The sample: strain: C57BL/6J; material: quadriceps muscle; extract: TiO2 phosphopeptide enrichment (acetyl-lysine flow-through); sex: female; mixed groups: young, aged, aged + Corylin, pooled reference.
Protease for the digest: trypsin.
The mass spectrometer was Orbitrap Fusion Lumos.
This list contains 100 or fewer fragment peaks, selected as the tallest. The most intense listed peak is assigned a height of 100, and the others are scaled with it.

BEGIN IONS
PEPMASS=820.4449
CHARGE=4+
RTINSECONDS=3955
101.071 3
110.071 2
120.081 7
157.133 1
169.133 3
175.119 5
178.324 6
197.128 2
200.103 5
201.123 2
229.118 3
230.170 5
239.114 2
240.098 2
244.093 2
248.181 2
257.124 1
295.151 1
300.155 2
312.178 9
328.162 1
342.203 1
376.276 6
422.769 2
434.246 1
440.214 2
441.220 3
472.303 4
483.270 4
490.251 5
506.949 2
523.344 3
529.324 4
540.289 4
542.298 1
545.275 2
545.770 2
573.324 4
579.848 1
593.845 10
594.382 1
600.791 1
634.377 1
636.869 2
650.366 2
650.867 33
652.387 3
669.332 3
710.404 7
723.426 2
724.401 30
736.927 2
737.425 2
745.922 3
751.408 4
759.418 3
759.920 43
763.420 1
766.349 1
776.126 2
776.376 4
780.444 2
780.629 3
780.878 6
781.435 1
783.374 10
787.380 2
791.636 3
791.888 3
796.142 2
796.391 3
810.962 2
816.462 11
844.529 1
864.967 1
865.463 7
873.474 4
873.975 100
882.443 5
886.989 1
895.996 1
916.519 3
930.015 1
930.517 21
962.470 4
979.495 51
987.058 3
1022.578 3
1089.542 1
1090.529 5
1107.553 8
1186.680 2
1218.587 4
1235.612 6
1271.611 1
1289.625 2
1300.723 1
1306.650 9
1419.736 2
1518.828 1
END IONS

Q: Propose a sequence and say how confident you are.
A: (+229.16)-QK(+229.16)EVNENFAIDLIAQQPVNEVEHR (prob. 99%)

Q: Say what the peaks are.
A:
101.071  imm. Q
110.071  imm. H
120.081  imm. F
169.133  int. PV-CO
175.119  y1
197.128  int. PV
200.103  int. AQ
201.123  int. EV-CO
229.118  int. EV
230.170  intact tag
244.093  int. NE
257.124  int. QQ
295.151  y2-NH3
300.155  int. AID
312.178  y2
328.162  int. AQQ
342.203  int. IDL
422.769  b3^2+
440.214  int. PVNE
441.220  y3
472.303  b4^2+
490.251  y8^2+
529.324  b5^2+
540.289  y4
545.275  y9-H2O^2+
545.770  y9-NH3^2+
593.845  b6^2+
650.867  b7^2+
669.332  y5
724.401  b8^2+
751.408  b9-NH3^2+
759.920  b9^2+
766.349  y6-NH3
783.374  y6
816.462  b10^2+
844.529  b3
864.967  b11-H2O^2+
865.463  b11-NH3^2+
873.975  b11^2+
882.443  y7
930.517  b12^2+
962.470  y8-NH3
979.495  y8
987.058  b13^2+
1022.578  b14^2+
1089.542  y9-H2O
1090.529  y9-NH3
1107.553  y9
1186.680  b6
1218.587  y10-NH3
1235.612  y10
1289.625  y11-NH3
1300.723  b7
1306.650  y11
1419.736  y12
1518.828  b9

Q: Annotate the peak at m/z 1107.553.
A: m/z 1107.553 is y9: the last 9 residues (QPVNEVEHR), charge 1+.